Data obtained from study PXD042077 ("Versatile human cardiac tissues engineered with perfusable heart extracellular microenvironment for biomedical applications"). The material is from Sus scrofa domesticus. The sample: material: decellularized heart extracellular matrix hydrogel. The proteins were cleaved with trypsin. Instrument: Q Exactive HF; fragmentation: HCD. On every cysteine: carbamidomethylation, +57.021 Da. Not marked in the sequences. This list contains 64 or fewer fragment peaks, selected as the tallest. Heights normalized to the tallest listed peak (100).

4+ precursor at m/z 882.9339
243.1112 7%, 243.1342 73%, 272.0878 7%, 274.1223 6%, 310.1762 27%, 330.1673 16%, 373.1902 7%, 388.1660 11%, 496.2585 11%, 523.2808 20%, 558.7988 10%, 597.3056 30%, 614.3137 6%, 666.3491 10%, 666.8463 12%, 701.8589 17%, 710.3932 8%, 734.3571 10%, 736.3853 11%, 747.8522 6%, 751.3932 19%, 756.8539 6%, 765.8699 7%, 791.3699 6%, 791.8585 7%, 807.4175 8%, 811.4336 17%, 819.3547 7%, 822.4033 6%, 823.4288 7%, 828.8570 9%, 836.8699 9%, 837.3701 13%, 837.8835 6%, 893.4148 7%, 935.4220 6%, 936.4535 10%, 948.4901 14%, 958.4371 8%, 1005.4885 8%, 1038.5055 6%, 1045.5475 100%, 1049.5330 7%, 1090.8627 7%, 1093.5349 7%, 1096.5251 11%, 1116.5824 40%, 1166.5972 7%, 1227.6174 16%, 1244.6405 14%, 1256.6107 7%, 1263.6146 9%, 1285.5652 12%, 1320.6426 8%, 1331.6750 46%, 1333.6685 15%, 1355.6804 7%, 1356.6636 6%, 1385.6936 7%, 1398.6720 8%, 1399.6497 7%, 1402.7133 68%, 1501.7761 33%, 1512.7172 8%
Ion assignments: 310.1762 is y2 | 496.2585 is y3 | 597.3056 is y4 | 710.3932 is y5 | 811.4336 is y6 | 948.4901 is y7 | 1045.5475 is y8 | 523.2808 is y8++ | 1116.5824 is y9 | 558.7988 is y9++ | 1244.6405 is y10 | 1331.6750 is y11 | 666.3491 is y11++ | 1402.7133 is y12 | 701.8589 is y12++ | 1501.7761 is y13 | 751.3932 is y13++ | 823.4288 is y21+++ | 1355.6804 is y24++ | 822.4033 is y30++++ | 243.1342 is b2 | 330.1673 is b3 | 1227.6174 is y10-NH3 | 614.3137 is y10-NH3++ | 1385.6936 is y12-NH3 | 936.4535 is y16-NH3++ | 243.1112 is internal-ANG | 274.1223 is internal-CL | 373.1902 is internal-CLV | 388.1660 is internal-LNC | 666.8463 is y11++ 13C
Top candidate: IESSSDSLANGHTLDLNCLVASQAPHTITWYK
Certainty: 0.99
Mods: only the fixed ones
Formula: C153H238N42O52S
Calculated monoisotopic mass: 3527.6991 Da
Intensity explained: 72%
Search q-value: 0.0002
Precursor neutral mass: 3527.706 Da
Order taken from the database: I1-E2, S4-L8, A9-G11, H12-L19, Y31-K32